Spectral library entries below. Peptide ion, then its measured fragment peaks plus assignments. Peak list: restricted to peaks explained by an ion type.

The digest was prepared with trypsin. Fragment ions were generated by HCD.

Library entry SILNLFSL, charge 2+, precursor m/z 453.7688
[86.097, 1000] imm(L/I)
[87.056, 39] imm(N)
[120.081, 533] imm(F)
[132.102, 577] y1+
[173.129, 780] a2+
[183.113, 36] b2-H2O+
[200.139, 81] int(LN-CO)
[201.124, 290] b2+
[207.112, 36] int(FS-CO)
[219.134, 441] y2+
[228.134, 354] int(LN)
[233.165, 32] int(LF-CO)
[235.108, 41] int(FS)
[261.159, 29] int(LF)
[296.197, 38] b3-H2O+
[314.207, 50] b3+
[341.219, 130] int(ILN)
[348.192, 75] y3-H2O+
[366.200, 15] y3+
[375.201, 33] int(NLF)
[410.239, 84] b4-H2O+
[428.251, 89] b4+
[513.342, 39] a5+
[524.311, 34] b5-NH3+
[541.338, 66] b5+
[575.323, 17] y5-H2O+
[671.378, 22] b6-NH3+
Posterior probability: 99%

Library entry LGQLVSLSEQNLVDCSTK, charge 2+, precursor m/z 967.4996
[147.113, 115] y1+
[158.092, 56] int(GQ-CO)
[171.113, 82] b2+
[173.129, 54] int(SL-CO)
[185.165, 118] int(LV-CO)
[186.088, 163] int(GQ)
[201.124, 69] int(SL)
[213.160, 105] int(LV)
[214.157, 36] int(QL-CO)
[242.150, 109] int(QL)
[243.110, 39] int(QN)
[248.160, 40] y2+
[258.109, 37] int(EQ)
[271.176, 80] a3+
[299.172, 1000] b3+
[384.261, 152] a4+
[398.241, 137] int(GQLV)
[412.256, 276] b4+
[438.203, 155] y4+
[483.333, 61] a5+
[511.322, 95] b5+
[553.227, 299] y5+
[580.349, 55] b6-H2O+
[652.302, 118] y6+
[703.349, 58] y13-H2O++
[765.385, 127] y7+
[879.429, 142] y8+
[1007.469, 118] y9+
[1136.527, 151] y10+
[1223.563, 499] y11+
[1336.625, 200] y12+
[1405.681, 82] y13-H2O+
[1406.660, 93] y13-NH3+
[1423.675, 769] y13+
[1522.738, 346] y14+
[1635.835, 79] y15+
Posterior probability: 99%

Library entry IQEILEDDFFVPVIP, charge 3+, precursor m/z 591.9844
[225.124, 135] b2-NH3+
[229.156, 187] y2+
[242.150, 687] b2+
[296.199, 180] int(VPV)
[310.213, 650] y3-H2O+
[342.094, 94] int(EDD-H2O)
[353.181, 106] b3-H2O+
[354.167, 74] b3-NH3+
[356.218, 100] int(EIL)
[360.105, 90] int(EDD)
[371.193, 1000] b3+
[378.130, 146] int(DDF)
[409.283, 65] int(VPVI)
[410.173, 142] int(DFF)
[425.278, 123] y4+
[443.265, 86] int(FVPV)
[456.283, 130] a4+
[466.267, 54] b4-H2O+
[467.254, 136] b4-NH3+
[473.187, 78] int(LEDD)
[484.276, 572] b4+
[524.348, 63] y5+
[525.203, 93] int(DDFF)
[597.361, 230] b5+
[726.410, 127] b6+
[956.456, 335] b8+
[1085.525, 93] b9-H2O+
[1103.532, 214] b9+
[1250.598, 114] b10+
Posterior probability: 99%